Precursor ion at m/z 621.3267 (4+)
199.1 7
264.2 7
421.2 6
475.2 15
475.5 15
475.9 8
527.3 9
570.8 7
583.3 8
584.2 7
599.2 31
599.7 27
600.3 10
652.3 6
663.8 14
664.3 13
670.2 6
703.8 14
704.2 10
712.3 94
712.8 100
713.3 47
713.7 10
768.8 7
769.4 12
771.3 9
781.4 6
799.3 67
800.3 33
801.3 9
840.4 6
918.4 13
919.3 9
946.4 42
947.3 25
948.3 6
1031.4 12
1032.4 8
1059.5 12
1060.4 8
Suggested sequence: RPDTISEFLPEGHYALEVRPR (99%)
PTMs: none; Theoretical neutral mass: 2481.2765 Da; Precursor mass error: +0.5 ppm; Matched intensity: 63%; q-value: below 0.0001; Protein: Peptidase-like (Tery_1892, Q114C6); Residues: 326-346; Species: Trichodesmium erythraeum; Precursor neutral mass: 2481.278 Da
Interpreted peaks: 712.8 is y12++, 799.3 is b7, 946.4 is b8, 800.3 is b7 isotope, 599.2 is y10++, 947.3 is b8 isotope, 475.2 is y12+++, 663.8 is y11++, 703.8 is y12-NH3++ or y12-H2O++, 918.4 is a8, 1059.5 is b9, 769.4 is y6, 1031.4 is a9, 771.3 is a7, 527.3 is y4, 583.3 is b5, 1060.4 is b9 isotope, 264.2 is y4++, 768.8 is y13++, 570.8 is y9++, 670.2 is b6, 652.3 is b6-H2O, 421.2 is y7++, 781.4 is b7-H2O, 840.4 is y7

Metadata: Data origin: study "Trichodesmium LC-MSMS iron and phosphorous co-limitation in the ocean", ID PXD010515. The sample derives from Trichodesmium erythraeum IMS101. Recorded for this sample: strain: IMS101. Protease: trypsin. The experiment used Orbitrap Fusion as its mass spectrometer. The fragment scans are low resolution (about ±0.5 m/z).